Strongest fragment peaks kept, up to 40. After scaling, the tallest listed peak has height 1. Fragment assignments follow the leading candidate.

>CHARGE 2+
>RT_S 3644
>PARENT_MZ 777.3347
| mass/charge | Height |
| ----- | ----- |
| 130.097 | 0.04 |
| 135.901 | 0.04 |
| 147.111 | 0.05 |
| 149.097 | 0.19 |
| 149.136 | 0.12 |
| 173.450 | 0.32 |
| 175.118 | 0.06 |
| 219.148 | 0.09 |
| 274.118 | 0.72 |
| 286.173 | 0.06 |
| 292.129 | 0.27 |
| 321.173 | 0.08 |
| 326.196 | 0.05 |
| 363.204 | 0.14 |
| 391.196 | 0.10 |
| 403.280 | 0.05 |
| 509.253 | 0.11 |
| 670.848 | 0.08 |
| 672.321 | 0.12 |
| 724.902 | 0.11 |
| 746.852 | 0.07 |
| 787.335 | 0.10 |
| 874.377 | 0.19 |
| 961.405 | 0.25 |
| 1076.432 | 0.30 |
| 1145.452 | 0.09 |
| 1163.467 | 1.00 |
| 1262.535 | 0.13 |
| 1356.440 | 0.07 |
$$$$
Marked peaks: 147.11 is y1, 321.17 is y3, 509.25 is y5, 672.32 is y6, 787.34 is y7, 874.38 is y8, 961.41 is y9, 1076.43 is y10, 1163.47 is y11, 1262.54 is y12, 292.13 is b3, 391.20 is b4, 1145.45 is y11-H2O, 274.12 is b3-H2O, 363.20 is a4
Sequence: GSFVSDSSDYSTSSK, 99%
Modified residues: none
Molecular formula: C64H96N16O29
Calculated monoisotopic mass: 1552.6529 Da
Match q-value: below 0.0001
Organism: Enterocloster citroniae
Measured neutral mass: 1552.655 Da
Order not shown by the fragments: G1-F3, S11-T12

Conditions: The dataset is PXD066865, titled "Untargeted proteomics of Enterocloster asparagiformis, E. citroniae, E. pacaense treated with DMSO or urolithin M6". Sample conditions: material: cell lysate; treatment: vehicle (DMSO); time: 4 h. For digestion, trypsin was used. Measured on Orbitrap Fusion.